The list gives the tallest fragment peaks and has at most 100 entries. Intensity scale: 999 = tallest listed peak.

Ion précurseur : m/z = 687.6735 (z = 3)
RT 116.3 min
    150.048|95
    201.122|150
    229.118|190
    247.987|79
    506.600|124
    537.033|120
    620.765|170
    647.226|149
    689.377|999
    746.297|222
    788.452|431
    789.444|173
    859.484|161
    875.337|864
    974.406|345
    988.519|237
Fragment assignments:
689.38 y6
788.45 y7 +V
859.48 y8 +A
988.52 y9 +E
229.12 b2 +LD
746.30 b7
875.34 b8 +E
974.41 b9 +V
201.12 a2
647.23 int(PDM[+15.9949]ASE)
Leading candidate: LDPDM[+15.9949]ASEVVEAVIDSLNK
ID confidence: 90%
Precursor mass error: +0.2 ppm
Share of listed intensity explained: 83%
Bonds covered: 8 of 18
Organism: Sordaria macrospora
Observed mass: 2059.999 Da

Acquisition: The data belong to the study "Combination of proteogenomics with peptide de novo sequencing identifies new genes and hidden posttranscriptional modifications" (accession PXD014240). The origin of the sample is Sordaria macrospora. Sample conditions: strain: R19027 (wild type); genotype: wild type; genome: PRJNA391581; material: mycelium; time: 7 days; medium: BMM liquid medium; method: trypsin digestion, pH 8. The digestion used trypsin.